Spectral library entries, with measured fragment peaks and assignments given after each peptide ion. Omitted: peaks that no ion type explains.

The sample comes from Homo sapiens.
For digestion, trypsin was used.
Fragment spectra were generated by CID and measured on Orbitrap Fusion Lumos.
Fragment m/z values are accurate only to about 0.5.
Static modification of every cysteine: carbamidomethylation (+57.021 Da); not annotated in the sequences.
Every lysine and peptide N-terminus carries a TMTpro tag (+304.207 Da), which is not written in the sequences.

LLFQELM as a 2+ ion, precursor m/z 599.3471
mass=263.29;height=15 "y2"
mass=392.24;height=7 "y3"
mass=418.44;height=6 "b1"
mass=590.42;height=45 "parent-H2O++"
mass=678.44;height=14 "b3"
mass=806.45;height=18 "b4"
mass=935.61;height=100 "b5"
mass=1048.73;height=13 "b6"
Reliability: very high

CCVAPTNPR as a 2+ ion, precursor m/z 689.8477
mass=255.25;height=11 "y2-NH3"
mass=272.31;height=15 "y2"
mass=437.31;height=9 "a1"
mass=465.29;height=34 "b1"
mass=584.43;height=77 "y5"
mass=597.35;height=6 "a2"
mass=625.33;height=21 "b2"
mass=626.40;height=6 "b2 13C"
mass=655.35;height=51 "y6"
mass=681.12;height=44 "parent-H2O++"
mass=696.48;height=9 "a3"
mass=724.34;height=48 "b3"
mass=754.40;height=16 "y7"
mass=795.34;height=100 "b4"
mass=914.48;height=50 "y8"
mass=993.40;height=10 "b6"
mass=1107.55;height=52 "b7"
Reliability: very high

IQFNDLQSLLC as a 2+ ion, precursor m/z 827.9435
mass=292.21;height=34 "y2"
mass=418.39;height=15 "b1"
mass=492.29;height=17 "y4"
mass=518.43;height=16 "a2"
mass=529.28;height=12 "b2-NH3"
mass=779.56;height=15 "a4"
mass=807.48;height=11 "b4"
mass=819.01;height=56 "parent-H2O++"
mass=1035.59;height=19 "b6"
mass=1163.65;height=32 "b7"
mass=1237.65;height=17 "y10"
mass=1363.83;height=100 "b9"
mass=1364.71;height=25 "b9 13C"
Reliability: very high